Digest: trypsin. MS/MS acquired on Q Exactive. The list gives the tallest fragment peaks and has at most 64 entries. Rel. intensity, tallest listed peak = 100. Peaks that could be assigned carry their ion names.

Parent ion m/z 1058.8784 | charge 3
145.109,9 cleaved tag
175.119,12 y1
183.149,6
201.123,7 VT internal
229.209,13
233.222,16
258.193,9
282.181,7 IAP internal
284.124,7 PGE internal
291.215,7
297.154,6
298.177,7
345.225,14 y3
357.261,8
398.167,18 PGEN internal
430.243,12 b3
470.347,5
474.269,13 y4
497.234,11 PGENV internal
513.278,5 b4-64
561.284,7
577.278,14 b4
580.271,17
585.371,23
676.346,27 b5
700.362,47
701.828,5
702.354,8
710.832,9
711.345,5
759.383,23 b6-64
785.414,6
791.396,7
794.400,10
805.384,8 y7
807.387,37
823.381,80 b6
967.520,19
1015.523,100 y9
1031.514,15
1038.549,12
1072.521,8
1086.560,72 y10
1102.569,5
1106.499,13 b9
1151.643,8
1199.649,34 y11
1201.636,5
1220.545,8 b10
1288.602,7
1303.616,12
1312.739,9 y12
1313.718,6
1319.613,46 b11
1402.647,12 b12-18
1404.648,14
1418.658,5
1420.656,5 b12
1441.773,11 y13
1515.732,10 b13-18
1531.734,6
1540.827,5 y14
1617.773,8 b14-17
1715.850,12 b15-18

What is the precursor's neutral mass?
By the relation M = (m/z − 1.00728) × 3, M is 3173.613 Da.

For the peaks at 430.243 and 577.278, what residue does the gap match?
The match is methionine (M) with oxidation: gap 147.035, residue mass 147.035.

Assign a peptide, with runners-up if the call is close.
(itraq4)-GVEM(ox)VM(ox)PGENVTITVELIAPIAMEEGLR
P(correct): 98%

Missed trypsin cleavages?
The peptide contains none.